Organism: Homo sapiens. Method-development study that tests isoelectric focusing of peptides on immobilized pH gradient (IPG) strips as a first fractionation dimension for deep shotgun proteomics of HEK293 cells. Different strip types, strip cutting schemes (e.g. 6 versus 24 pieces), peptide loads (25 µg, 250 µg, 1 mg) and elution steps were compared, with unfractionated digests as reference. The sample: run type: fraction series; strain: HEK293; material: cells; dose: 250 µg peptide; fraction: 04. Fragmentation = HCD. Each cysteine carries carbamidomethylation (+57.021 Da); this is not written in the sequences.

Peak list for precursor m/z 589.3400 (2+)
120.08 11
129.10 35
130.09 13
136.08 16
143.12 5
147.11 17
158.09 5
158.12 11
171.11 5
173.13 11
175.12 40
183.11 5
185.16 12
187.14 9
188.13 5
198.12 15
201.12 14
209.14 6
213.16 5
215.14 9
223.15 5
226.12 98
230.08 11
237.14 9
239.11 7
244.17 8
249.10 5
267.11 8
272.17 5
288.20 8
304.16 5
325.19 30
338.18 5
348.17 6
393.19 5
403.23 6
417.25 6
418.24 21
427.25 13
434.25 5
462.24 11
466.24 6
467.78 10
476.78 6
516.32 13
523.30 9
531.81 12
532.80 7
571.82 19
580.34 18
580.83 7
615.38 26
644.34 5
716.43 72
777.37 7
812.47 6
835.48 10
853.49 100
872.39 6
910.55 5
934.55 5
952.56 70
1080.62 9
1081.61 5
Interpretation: PQVHTVLVER (prob. 0.90)
Modified residues: none; Molecular formula: C52H88N16O15; Monoisotopic mass: 1176.6615 Da; Explained intensity: 69%
Assignments: 853.49 (y7), 226.12 (b2), 716.43 (y6), 952.56 (y8), 175.12 (y1), 325.19 (b3), 615.38 (y5), 418.24 (y7-H2O^2+), 198.12 (a2), 201.12 (TV internal), 516.32 (y4), 427.25 (y7^2+), 185.16 (VL-CO internal), 531.81 (y9-H2O^2+), 462.24 (b4), 173.13 (TV-CO internal), 835.48 (y7-H2O), 467.78 (y8-H2O^2+), 237.14 (VH internal), 1080.62 (y9), 239.11 (HT internal), 466.24 (QVHT internal), 476.78 (y8^2+), 403.23 (y3), 209.14 (VH-CO internal), 183.11 (TV-H2O internal), 304.16 (y2), 158.09 (y1-NH3), 434.25 (a4), 213.16 (VL internal), 338.18 (VHT internal), 934.55 (y8-H2O)